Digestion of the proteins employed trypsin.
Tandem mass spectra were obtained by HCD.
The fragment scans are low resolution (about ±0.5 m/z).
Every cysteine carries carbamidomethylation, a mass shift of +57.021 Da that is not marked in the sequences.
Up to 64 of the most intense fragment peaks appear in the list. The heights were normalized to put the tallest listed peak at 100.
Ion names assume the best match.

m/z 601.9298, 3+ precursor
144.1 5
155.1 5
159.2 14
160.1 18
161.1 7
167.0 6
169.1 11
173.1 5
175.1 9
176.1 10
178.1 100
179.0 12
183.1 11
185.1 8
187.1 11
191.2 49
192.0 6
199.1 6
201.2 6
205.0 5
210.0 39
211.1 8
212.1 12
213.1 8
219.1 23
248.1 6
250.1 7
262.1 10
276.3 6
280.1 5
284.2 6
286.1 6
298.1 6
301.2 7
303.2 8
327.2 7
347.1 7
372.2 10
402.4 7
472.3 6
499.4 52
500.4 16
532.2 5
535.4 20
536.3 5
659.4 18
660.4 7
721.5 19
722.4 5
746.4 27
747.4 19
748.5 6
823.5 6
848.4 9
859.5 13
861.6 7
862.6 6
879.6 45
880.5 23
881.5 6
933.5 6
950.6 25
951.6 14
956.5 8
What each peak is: 175.1 (y1 +R) | 303.2 (y3 +AG) | 402.4 (y4 +V) | 499.4 (y5 +P) | 659.4 (y6 +C) | 746.4 (y7 +S) | 859.5 (y8 +L) | 956.5 (y9 +P) | 187.1 (b2 +DA) | 347.1 (b3 +C) | 532.2 (b5 +QG) | 848.4 (b9) | 169.1 (b2-H2O) | 159.2 (a2) | 500.4 (y5 iso1) | 660.4 (y6 iso1)
Ranked matches:
1) DACQGDSGGPLSCPVAGR [high]
PTMs: only the fixed ones
Chemical formula: C70H114N24O28S2
Error: -0.0 ppm
Matched intensity: 26%
Bond coverage: 11 of 17
Neutral mass: 1802.768 Da